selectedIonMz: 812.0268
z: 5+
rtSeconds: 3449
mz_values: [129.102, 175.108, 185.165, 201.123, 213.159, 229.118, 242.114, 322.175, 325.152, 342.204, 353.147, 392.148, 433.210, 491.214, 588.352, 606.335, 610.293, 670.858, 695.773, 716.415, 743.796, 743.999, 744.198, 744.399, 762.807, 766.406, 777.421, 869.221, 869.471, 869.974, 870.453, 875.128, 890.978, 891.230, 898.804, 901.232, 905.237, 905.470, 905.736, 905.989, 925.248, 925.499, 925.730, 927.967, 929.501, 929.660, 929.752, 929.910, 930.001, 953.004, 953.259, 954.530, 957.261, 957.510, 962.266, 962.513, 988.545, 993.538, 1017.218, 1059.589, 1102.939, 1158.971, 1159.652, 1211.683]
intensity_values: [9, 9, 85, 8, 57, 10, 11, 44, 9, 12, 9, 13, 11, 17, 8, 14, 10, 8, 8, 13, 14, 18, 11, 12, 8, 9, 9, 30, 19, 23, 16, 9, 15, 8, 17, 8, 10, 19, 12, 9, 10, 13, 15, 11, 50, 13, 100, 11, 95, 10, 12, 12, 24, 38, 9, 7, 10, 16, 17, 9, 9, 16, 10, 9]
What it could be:
  LVEPGSPAEKAGLLAGDRLVEVN[Deamidated]GENVEKETHQQVVSR | high
Modifications: deamidation on N23
Elemental formula: C173H287N51O61
Calculated mass: 4055.0924 Da
Mass error: +1.3 ppm
Intensity explained: 34%
Backbone bonds with an ion: 13 of 37
Species: Homo sapiens
Order not shown by the fragments: L1-V2, P4-E9, K10-L14, G16-V22, G24-E25, N26-V27, K29-E30, T31-H32, Q34-R38
Labelled peaks: a2 = 185.165, b2 = 213.159, b3 = 342.204, y5 = 588.352, y10++ = 606.335, y11++ = 670.858, y6 = 716.415, y35^5 = 743.796, y35^5 iso1 = 743.999, y35^5 iso2 = 744.198, y35^5 iso3 = 744.399, y13++ = 777.421, y15++ = 870.453, y23+++ = 875.128, y24+++ = 898.804, y16++ = 927.967, b19-NH3++ = 929.501, y8 = 954.530, y29+++ = 1059.589, y10 = 1211.683

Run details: Species: Homo sapiens. Recorded for this sample: clinical group: histologically normal; time: fetal; material: gut; extract: basic reversed-phase peptide fractionation; method: basic reversed-phase fractionation, LTQ Orbitrap Elite; fraction: 10. enzyme=trypsin. Peptide fragmentation: HCD.